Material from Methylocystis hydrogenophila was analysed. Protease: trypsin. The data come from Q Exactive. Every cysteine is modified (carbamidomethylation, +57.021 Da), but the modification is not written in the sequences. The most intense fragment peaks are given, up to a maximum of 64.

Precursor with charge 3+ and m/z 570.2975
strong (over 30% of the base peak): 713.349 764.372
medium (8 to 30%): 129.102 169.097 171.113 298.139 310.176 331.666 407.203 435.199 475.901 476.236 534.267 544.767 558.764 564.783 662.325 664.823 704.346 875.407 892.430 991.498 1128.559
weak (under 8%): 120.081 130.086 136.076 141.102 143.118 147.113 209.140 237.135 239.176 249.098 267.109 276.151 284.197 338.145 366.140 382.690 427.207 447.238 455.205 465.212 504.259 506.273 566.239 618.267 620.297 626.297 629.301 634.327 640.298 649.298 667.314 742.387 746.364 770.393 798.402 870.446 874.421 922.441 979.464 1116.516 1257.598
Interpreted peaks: y1 +K at 147.113, y2 +Y at 310.176, y3 +H at 447.238, y4 +G at 504.259, y5 +Y at 667.314, y6 +P at 764.372, y6^2+ at 382.690, y7 +Q at 892.430, y8 +V at 991.498, y9 +H at 1128.559, y9^2+ at 564.783, y10 +E at 1257.598, y10^2+ at 629.301, y11^2+ +A at 664.823, y12^2+ +P at 713.349, y12^3+ at 475.901, y14^2+ +GI at 798.402, b2 +LG at 171.113, b3 +I at 284.197, y1-H2O at 129.102, y1-NH3 at 130.086, y7-NH3 at 875.407, y10-H2O^2+ at 620.297, y12-H2O^2+ at 704.346, a2 at 143.118, internal PA-CO at 141.102, internal PA at 169.097, internal HV-CO at 209.140, internal HV at 237.135, internal EH-H2O at 249.098, internal EH at 267.109, internal PAE at 298.139, internal AEH at 338.145, internal PAEH at 435.199, internal PYGH at 455.205, internal PAEHV at 534.267, internal PYGHY at 618.267, internal PAEHVQ at 662.325, Imm-Y at 136.076, y12^3+ isotope at 476.236
Peptide candidates:
- LGIPAEHVQPYGHYK (confidence 0.99)
Elemental formula: C80H117N21O21
Monoisotopic mass: 1707.8733 Da
Error: -1.5 ppm
Share of listed intensity explained: 80%
Bonds covered: 14 of 14
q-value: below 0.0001
Protein: Formate--tetrahydrofolate ligase (fhs, A0ABX6EL56)
Protein positions: 44-58
Neutral mass: 1707.871 Da
Order taken from the database: none